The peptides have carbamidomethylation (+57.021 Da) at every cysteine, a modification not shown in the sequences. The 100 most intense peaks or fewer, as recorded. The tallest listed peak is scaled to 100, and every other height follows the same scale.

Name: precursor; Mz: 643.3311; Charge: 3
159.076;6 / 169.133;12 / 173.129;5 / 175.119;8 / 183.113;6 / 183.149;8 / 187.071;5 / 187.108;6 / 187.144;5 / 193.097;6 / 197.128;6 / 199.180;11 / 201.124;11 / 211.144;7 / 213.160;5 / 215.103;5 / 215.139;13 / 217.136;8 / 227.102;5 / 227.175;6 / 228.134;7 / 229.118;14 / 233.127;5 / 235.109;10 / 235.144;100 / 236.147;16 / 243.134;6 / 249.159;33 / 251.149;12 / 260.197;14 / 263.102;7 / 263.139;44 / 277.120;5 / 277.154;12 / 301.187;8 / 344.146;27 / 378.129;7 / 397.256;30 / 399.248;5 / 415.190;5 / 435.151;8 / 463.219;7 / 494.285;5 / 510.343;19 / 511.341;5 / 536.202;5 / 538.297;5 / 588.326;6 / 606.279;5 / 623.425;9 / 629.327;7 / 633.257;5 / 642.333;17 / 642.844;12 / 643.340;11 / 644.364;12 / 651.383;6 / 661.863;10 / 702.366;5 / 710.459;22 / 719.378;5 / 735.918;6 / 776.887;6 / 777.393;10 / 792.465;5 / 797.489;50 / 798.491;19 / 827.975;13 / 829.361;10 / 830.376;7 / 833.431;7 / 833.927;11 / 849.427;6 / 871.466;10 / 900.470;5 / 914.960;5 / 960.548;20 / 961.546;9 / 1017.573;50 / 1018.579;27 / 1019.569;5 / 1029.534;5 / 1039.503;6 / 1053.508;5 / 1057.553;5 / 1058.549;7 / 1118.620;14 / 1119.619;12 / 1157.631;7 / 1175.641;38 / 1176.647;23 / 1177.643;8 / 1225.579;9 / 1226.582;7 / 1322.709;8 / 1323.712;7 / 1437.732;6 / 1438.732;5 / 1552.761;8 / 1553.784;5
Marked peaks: 260.197 y2, 397.256 y3, 510.343 y4, 623.425 y5, 710.459 y6, 797.489 y7, 399.248 y7^2, 960.548 y8, 1017.573 y9, 1118.620 y10, 1175.641 y11, 588.326 y11^2, 1322.709 y12, 661.863 y12^2, 1437.732 y13, 719.378 y13^2, 1552.761 y14, 776.887 y14^2, 833.431 y15^2, 914.960 y16^2, 263.139 b2, 606.279 b5, 1157.631 y11-18, 235.144 a2, 159.076 internal GT, 173.129 internal SI-28, 183.113 internal SI-18, 199.180 internal IL-28, 201.124 internal SI, 227.175 internal IL, 229.118 internal ID, 235.109 internal DF-28, 249.159 internal YI-28, 251.149 internal LH, 263.102 internal DF, 277.154 internal YI, 344.146 internal IDD, 378.129 internal DDF, 435.151 internal DDFG, 236.147 a2 isotope, 777.393 y14^2 isotope, 798.491 y7 isotope, 833.927 y15^2 isotope, 961.546 y8 isotope, 1018.579 y9 isotope, 1119.619 y10 isotope, 1176.647 y11 isotope, 1177.643 y11 2nd isotope, 1323.712 y12 isotope, 1438.732 y13 isotope
Proposed peptide: VYIDDFGTGYSSILHLK - 0.99
PTMs: none | Elemental formula: C90H134N20O27 | Mass error: -0.7 ppm | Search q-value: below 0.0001 | Order not fixed by the main ion series: L16-K17

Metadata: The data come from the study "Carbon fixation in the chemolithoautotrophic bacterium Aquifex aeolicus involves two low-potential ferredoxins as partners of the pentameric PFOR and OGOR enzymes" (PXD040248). The specimen is from Aquifex aeolicus. Protein cleavage by trypsin. How were the spectra acquired? On Q Exactive, using HCD.